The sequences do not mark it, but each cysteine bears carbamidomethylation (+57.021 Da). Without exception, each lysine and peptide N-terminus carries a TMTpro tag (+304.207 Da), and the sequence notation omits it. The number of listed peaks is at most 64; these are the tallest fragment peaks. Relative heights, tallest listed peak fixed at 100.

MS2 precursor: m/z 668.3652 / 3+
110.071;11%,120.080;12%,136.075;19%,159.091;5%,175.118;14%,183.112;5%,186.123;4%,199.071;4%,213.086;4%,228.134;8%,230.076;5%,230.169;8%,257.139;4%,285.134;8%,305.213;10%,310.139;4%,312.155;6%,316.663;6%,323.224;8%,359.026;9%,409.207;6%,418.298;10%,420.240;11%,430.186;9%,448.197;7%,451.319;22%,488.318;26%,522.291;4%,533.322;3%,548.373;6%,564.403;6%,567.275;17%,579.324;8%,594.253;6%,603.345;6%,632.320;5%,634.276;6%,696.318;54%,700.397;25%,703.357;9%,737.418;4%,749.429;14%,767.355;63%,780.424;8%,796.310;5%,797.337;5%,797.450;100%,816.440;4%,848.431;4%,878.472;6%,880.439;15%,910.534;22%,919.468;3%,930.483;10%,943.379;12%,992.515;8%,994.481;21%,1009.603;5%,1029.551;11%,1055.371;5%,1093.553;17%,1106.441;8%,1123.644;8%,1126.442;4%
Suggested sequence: DM(ox)EALNVLPPDVLTR
Certainty: very strong
Theoretical neutral mass: 2002.0730 Da | Precursor error: +0.4 ppm | Bonds covered: 12 of 14
Peak assignments: 175.118 y1, 186.123 y3-H2O++, 213.086 internal PD, 228.134 internal LN, 305.213 intact tag, 310.139 internal PPD, 312.155 internal PDV, 409.207 internal PPDV, 420.240 b1, 488.318 y4, 522.291 internal PPDVL, 567.275 b2, 603.345 y5, 632.320 b3-CH4SO, 696.318 b3, 700.397 y6, 703.357 b4-CH4SO, 767.355 b4, 780.424 y7-NH3, 797.450 y7, 816.440 b5-CH4SO, 880.439 b5, 910.534 y8, 930.483 b6-CH4SO, 994.481 b6, 1009.603 y9, 1029.551 b7-CH4SO, 1093.553 b7, 1123.644 y10

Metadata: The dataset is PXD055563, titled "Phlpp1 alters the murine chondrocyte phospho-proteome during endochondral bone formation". The biological material was derived from Mus musculus. Sample details: material: chondrocytes; extract: total protein (unenriched); fraction: 10. Proteolysis was carried out with trypsin. Instrument: Orbitrap Fusion Lumos.